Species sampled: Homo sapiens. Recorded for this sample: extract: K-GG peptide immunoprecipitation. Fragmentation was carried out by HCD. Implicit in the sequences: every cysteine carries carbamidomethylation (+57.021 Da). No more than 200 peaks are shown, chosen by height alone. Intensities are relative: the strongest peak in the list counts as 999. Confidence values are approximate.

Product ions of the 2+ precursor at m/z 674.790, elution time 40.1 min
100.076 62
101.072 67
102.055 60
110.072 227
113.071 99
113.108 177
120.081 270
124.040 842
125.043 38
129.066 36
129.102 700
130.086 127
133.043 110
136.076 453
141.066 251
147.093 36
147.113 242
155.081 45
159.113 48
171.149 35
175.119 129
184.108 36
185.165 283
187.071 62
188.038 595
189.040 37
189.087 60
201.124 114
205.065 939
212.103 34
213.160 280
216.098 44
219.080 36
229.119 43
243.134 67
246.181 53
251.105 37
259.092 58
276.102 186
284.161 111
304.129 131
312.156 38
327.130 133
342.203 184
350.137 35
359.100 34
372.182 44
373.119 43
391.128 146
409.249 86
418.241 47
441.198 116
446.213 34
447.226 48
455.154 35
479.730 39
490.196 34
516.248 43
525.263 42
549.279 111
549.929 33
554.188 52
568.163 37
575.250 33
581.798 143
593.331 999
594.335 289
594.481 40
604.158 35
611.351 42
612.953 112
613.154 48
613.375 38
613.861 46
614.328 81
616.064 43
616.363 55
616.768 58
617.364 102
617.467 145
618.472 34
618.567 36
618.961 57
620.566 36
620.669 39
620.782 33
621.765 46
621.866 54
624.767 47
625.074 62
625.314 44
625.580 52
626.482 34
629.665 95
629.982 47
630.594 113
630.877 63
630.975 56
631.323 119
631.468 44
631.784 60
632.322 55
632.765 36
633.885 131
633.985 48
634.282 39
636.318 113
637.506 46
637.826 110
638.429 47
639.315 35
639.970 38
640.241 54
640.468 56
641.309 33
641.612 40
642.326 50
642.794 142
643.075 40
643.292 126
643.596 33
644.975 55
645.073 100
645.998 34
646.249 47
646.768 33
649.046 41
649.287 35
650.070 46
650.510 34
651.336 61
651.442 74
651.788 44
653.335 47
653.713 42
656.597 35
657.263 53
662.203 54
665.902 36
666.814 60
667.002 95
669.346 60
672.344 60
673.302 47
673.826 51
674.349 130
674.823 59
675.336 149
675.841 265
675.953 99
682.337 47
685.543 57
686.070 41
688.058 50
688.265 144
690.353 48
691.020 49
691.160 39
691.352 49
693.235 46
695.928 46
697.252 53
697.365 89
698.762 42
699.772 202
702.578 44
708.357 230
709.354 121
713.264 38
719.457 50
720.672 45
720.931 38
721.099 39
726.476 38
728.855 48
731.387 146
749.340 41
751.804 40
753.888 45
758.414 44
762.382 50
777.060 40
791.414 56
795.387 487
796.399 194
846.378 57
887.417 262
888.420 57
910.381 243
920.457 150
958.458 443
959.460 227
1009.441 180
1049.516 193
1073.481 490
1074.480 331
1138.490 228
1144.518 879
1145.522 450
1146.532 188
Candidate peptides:
1) GM[+15.9949]ADYSDPSYVK (99%)
Calculated monoisotopic mass: 1347.5653 Da; Protein match: Cell division cycle 5-like protein (CDC5L, Q99459); Location: 455-466; Taxon: Homo sapiens; Residues whose order the peaks leave open: G1-M2, P8-S9
Fragment ions: y5 593.33, b2 205.07, y10 1144.52, y1-H2O 129.10, y9 1073.48, y7 795.39, immonium Y 136.08, y10 13C 1145.52, y8 958.46, y9 13C 1074.48, y5 13C 594.34, b2-CH4SO 141.07, y1 147.11, y6 708.36, y8 13C 959.46, y10 13C2 1146.53, b3 276.10, b4 391.13, p-CH4SO^2 642.79, b4-CH4SO 327.13, y1-NH3 130.09, p-CH4SO^2 13C 643.29, y3 409.25, y2 246.18, b5 554.19, internal PSYV 447.23, y6-H2O 690.35, b4-H2O 373.12, y8^2 479.73, internal ADY 350.14, b3-CH4SO 212.10, b5-CH4SO 490.20